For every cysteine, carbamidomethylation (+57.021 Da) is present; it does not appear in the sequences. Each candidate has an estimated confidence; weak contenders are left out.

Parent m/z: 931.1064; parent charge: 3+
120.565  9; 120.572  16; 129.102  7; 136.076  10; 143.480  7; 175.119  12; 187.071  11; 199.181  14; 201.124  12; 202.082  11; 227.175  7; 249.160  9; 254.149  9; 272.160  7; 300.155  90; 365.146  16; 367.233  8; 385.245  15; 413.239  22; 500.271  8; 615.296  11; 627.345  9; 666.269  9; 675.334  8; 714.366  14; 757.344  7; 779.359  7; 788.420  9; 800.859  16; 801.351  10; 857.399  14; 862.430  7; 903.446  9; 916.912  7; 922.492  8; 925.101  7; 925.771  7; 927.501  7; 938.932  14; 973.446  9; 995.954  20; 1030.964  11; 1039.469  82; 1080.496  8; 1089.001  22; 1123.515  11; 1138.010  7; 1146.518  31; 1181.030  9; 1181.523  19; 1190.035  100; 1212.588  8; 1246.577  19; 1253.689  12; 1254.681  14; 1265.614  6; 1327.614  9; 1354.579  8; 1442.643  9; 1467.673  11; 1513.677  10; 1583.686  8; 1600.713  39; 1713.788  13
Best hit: ADLLSDVSNYISADDTAHDLKDANID (confident, 99%)
Precursor error: +5.1 ppm; Matched intensity: 78%; Backbone bonds with an ion: 17 of 25; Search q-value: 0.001; Source protein: Condensin complex subunit dpy-26 (dpy-26, G5EGE9); Residues: 235-260; Measured neutral mass: 2790.297 Da; Residues the ladder does not order: A1-D2, T16-H18, K21-D26
Fragment ions:
120.565  9 ?; 120.572  16 ?; 129.102  7 ?; 136.076  10 imm(Y); 143.480  7 ?; 175.119  12 ?; 187.071  11 b2; 199.181  14 internal LL-CO; 201.124  12 internal LS; 202.082  11 internal SN; 227.175  7 internal LL; 249.160  9 ?; 254.149  9 ?; 272.160  7 a3; 300.155  90 b3; 365.146  16 internal SNY; 367.233  8 ?; 385.245  15 a4; 413.239  22 b4; 500.271  8 b5; 615.296  11 b6; 627.345  9 ?; 666.269  9 ?; 675.334  8 y6; 714.366  14 b7; 757.344  7 y14(2+); 779.359  7 ?; 788.420  9 y7; 800.859  16 y15(2+); 801.351  10 ?; 857.399  14 y16(2+); 862.430  7 ?; 903.446  9 y8; 916.912  7 ?; 922.492  8 ?; 925.101  7 precursor-H2O(3+); 925.771  7 ?; 927.501  7 ?; 938.932  14 y17(2+); 973.446  9 ?; 995.954  20 y18(2+); 1030.964  11 y19-NH3(2+); 1039.469  82 y19(2+); 1080.496  8 y20-NH3(2+); 1089.001  22 y20(2+); 1123.515  11 ?; 1138.010  7 y21-NH3(2+); 1146.518  31 y21(2+); 1181.030  9 y22-H2O(2+); 1181.523  19 y22-NH3(2+); 1190.035  100 y22(2+); 1212.588  8 y11; 1246.577  19 y23(2+); 1253.689  12 ?; 1254.681  14 ?; 1265.614  6 ?; 1327.614  9 y12; 1354.579  8 ?; 1442.643  9 y13; 1467.673  11 ?; 1513.677  10 y14; 1583.686  8 y15-NH3; 1600.713  39 y15; 1713.788  13 y16

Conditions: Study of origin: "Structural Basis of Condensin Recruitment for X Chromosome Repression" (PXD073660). The sample under study is from Caenorhabditis elegans. Recorded for this sample: treatment: BS3 cross-linking; dose: 0.5 mM BS3; extract: in-gel trypsin digest of cross-linked bands. Digested with trypsin. Instrument of acquisition: Orbitrap Ascend.